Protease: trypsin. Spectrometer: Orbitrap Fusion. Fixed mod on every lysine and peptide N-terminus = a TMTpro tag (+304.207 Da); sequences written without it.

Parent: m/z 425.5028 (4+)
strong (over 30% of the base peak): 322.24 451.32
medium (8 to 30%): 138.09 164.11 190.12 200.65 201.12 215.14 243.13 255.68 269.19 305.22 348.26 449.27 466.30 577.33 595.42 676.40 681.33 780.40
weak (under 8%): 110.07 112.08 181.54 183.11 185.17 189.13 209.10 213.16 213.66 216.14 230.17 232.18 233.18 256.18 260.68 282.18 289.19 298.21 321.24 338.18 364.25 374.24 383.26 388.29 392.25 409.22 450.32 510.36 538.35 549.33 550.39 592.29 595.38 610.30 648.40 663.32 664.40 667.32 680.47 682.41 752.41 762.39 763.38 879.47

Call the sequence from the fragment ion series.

Precursor m/z 425.5028 at 4+ works out to 1697.982 Da neutral mass.

y series, C-terminal residue first, counted from water plus a proton (19.018):
y1 451.32: +432.30 = K(+304.21)
y2 538.35: +87.03 = S
y3 595.38: +57.03 = G
y4 682.41: +87.03 = S
What is left from the last y ion to MH+: 1016.58 = an unassigned stretch

b series, read from the N-terminus, starting from a proton (1.007):
b1 392.25: +391.24 = S with the terminal +304.21
b2 449.27: +57.02 = G
b3 577.33: +128.06 = Q
b4 676.40: +99.07 = V

The complement of y 682.41 lies 341.19 from b 676.40: an unassigned stretch

Result: SGQV(341.19 Da)SGSK, incomplete where a mass is shown.

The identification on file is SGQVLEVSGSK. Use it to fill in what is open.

LEV weighs 341.195, for the gap of 341.19.
Peptide mass: 1697.981 Da (calculated).

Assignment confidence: 0.99
Peaks accounted for: y2-H2O(2+) at 260.68, y3-H2O(2+) at 289.19, cleaved tag at 305.22, a1 at 364.25, b1 at 392.25, b2 at 449.27, y1 at 451.32, y2 at 538.35, a3 at 549.33, b3 at 577.33, y3 at 595.38, a4 at 648.40, y4-H2O at 664.40, b4 at 676.40, y4 at 682.41